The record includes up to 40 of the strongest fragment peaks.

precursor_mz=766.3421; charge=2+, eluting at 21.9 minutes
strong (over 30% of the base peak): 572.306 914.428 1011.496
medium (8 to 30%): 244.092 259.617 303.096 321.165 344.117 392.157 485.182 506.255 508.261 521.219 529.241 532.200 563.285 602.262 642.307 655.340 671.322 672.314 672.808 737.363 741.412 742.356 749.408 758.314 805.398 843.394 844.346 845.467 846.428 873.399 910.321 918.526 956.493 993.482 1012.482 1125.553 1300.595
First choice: NEYNPATAYAFDR
How sure: 0.99
Also possible: none close
Modifications: none
Chemical formula: C68H94N18O23
Calculated monoisotopic mass: 1530.6739 Da
Precursor error: -2.8 ppm
Matched intensity: 37%
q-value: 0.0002
Assignments: y4 at 508.261, y5 at 671.322, y6 at 742.356, y7 at 843.394, y8 at 914.428, y9 at 1011.496, y9 2+ at 506.255, y10 at 1125.553, b2 at 244.092, y9-H2O at 993.482, b8-NH3 at 844.346

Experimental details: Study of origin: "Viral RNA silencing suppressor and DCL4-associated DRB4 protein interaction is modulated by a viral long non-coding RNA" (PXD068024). This sample is of Nicotiana benthamiana origin. The sample: material: leaf; treatment: TurboID-EYFP-p14 (bait); extract: streptavidin enrichment of biotinylated proteins; dose: 200 µM biotin; time: 40 h post-infiltration plus 6 h biotin; method: timsTOF Pro 2, DDA. Digested with trypsin.